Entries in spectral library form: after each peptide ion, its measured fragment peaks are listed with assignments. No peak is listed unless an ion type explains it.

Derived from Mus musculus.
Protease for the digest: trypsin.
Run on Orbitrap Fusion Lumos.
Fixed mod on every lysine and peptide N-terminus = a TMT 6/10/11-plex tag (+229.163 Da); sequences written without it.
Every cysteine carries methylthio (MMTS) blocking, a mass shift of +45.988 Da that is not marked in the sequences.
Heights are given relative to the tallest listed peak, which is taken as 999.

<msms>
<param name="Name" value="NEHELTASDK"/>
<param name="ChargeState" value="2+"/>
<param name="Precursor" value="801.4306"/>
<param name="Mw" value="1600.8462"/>
<peakList>
  <Peak m_z="110.071" i="260" ann="imm(H)"/>
  <Peak m_z="230.169" i="999" ann="tag ion"/>
  <Peak m_z="344.212" i="225" ann="b(1)"/>
  <Peak m_z="376.274" i="803" ann="y(1)"/>
  <Peak m_z="445.259" i="184" ann="a(2)"/>
  <Peak m_z="473.253" i="379" ann="b(2)"/>
  <Peak m_z="491.301" i="134" ann="y(2)"/>
  <Peak m_z="578.333" i="200" ann="y(3)"/>
  <Peak m_z="582.319" i="107" ann="a(3)"/>
  <Peak m_z="610.312" i="303" ann="b(3)"/>
  <Peak m_z="649.369" i="165" ann="y(4)"/>
  <Peak m_z="739.353" i="298" ann="b(4)"/>
  <Peak m_z="750.416" i="190" ann="y(5)"/>
  <Peak m_z="863.498" i="197" ann="y(6)"/>
  <Peak m_z="953.485" i="105" ann="b(6)"/>
  <Peak m_z="992.543" i="114" ann="y(7)"/>
  <Peak m_z="1024.527" i="78" ann="b(7)"/>
  <Peak m_z="1025.525" i="95" ann="b(7)+i"/>
  <Peak m_z="1226.575" i="95" ann="b(9)"/>
</peakList>
</msms>
Estimated confidence: 99%

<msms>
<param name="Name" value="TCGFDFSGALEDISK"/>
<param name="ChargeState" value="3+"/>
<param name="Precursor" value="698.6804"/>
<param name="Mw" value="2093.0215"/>
<peakList>
  <Peak m_z="120.080" i="415" ann="imm(F)"/>
  <Peak m_z="157.133" i="30" ann="AL-CO internal"/>
  <Peak m_z="185.128" i="22" ann="AL internal"/>
  <Peak m_z="201.123" i="48" ann="IS internal"/>
  <Peak m_z="215.139" i="55" ann="LE-CO internal"/>
  <Peak m_z="216.097" i="43" ann="SGA internal"/>
  <Peak m_z="217.097" i="60" ann="FS-H2O internal"/>
  <Peak m_z="230.170" i="161" ann="tag ion"/>
  <Peak m_z="235.107" i="31" ann="FS internal"/>
  <Peak m_z="243.133" i="85" ann="LE internal"/>
  <Peak m_z="245.076" i="33" ann="ED internal"/>
  <Peak m_z="263.102" i="24" ann="FD internal"/>
  <Peak m_z="331.218" i="51" ann="b(1)"/>
  <Peak m_z="358.160" i="95" ann="LED internal"/>
  <Peak m_z="376.275" i="370" ann="y(1)"/>
  <Peak m_z="463.307" i="999" ann="y(2)"/>
  <Peak m_z="480.214" i="32" ann="b(2)"/>
  <Peak m_z="537.230" i="169" ann="b(3)"/>
  <Peak m_z="576.391" i="309" ann="y(3)"/>
  <Peak m_z="656.309" i="34" ann="a(4)"/>
  <Peak m_z="684.304" i="165" ann="b(4)"/>
  <Peak m_z="691.418" i="426" ann="y(4)"/>
  <Peak m_z="799.330" i="838" ann="b(5)"/>
  <Peak m_z="802.449" i="65" ann="y(5)-H2O"/>
  <Peak m_z="820.460" i="336" ann="y(5)"/>
  <Peak m_z="918.404" i="26" ann="a(6)"/>
  <Peak m_z="933.544" i="97" ann="y(6)"/>
  <Peak m_z="946.398" i="136" ann="b(6)"/>
  <Peak m_z="1033.430" i="92" ann="b(7)"/>
  <Peak m_z="1072.440" i="37" ann="b(8)-H2O"/>
  <Peak m_z="1090.451" i="248" ann="b(8)"/>
  <Peak m_z="1133.493" i="102" ann="a(9)"/>
  <Peak m_z="1161.488" i="382" ann="b(9)"/>
  <Peak m_z="1274.572" i="33" ann="b(10)"/>
  <Peak m_z="1275.574" i="45" ann="b(10)+i"/>
  <Peak m_z="1518.640" i="50" ann="b(12)"/>
  <Peak m_z="1519.643" i="70" ann="b(12)+i"/>
</peakList>
</msms>
Estimated confidence: 99%

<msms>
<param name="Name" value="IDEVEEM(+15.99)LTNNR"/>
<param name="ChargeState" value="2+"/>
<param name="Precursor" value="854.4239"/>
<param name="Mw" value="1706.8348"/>
<peakList>
  <Peak m_z="175.119" i="34" ann="y(1)"/>
  <Peak m_z="230.170" i="109" ann="tag ion"/>
  <Peak m_z="272.135" i="18" ann="y(2)-NH3"/>
  <Peak m_z="315.259" i="45" ann="a(1)"/>
  <Peak m_z="343.254" i="40" ann="b(1)"/>
  <Peak m_z="386.178" i="13" ann="y(3)-NH3"/>
  <Peak m_z="403.204" i="18" ann="y(3)"/>
  <Peak m_z="458.281" i="96" ann="b(2)"/>
  <Peak m_z="487.226" i="12" ann="y(4)-NH3"/>
  <Peak m_z="504.252" i="12" ann="y(4)"/>
  <Peak m_z="559.329" i="18" ann="a(3)"/>
  <Peak m_z="587.323" i="64" ann="b(3)"/>
  <Peak m_z="617.336" i="19" ann="y(5)"/>
  <Peak m_z="658.397" i="17" ann="a(4)"/>
  <Peak m_z="686.392" i="45" ann="b(4)"/>
  <Peak m_z="700.373" i="34" ann="y(6)-CH4SO"/>
  <Peak m_z="787.439" i="10" ann="a(5)"/>
  <Peak m_z="815.434" i="62" ann="b(5)"/>
  <Peak m_z="822.424" i="999" ann="precursor-CH4SO(2+)"/>
  <Peak m_z="829.416" i="24" ann="y(7)-CH4SO"/>
  <Peak m_z="845.418" i="23" ann="precursor-H2O(2+)"/>
  <Peak m_z="916.482" i="26" ann="a(6)"/>
  <Peak m_z="944.476" i="70" ann="b(6)"/>
  <Peak m_z="958.458" i="26" ann="y(8)-CH4SO"/>
  <Peak m_z="1027.513" i="46" ann="b(7)-CH4SO"/>
  <Peak m_z="1057.526" i="34" ann="y(9)-CH4SO"/>
  <Peak m_z="1091.511" i="16" ann="b(7)"/>
  <Peak m_z="1140.597" i="19" ann="b(8)-CH4SO"/>
  <Peak m_z="1186.568" i="69" ann="y(10)-CH4SO"/>
  <Peak m_z="1241.644" i="12" ann="b(9)-CH4SO"/>
  <Peak m_z="1301.595" i="77" ann="y(11)-CH4SO"/>
  <Peak m_z="1365.593" i="15" ann="y(11)"/>
</peakList>
</msms>
Estimated confidence: 99%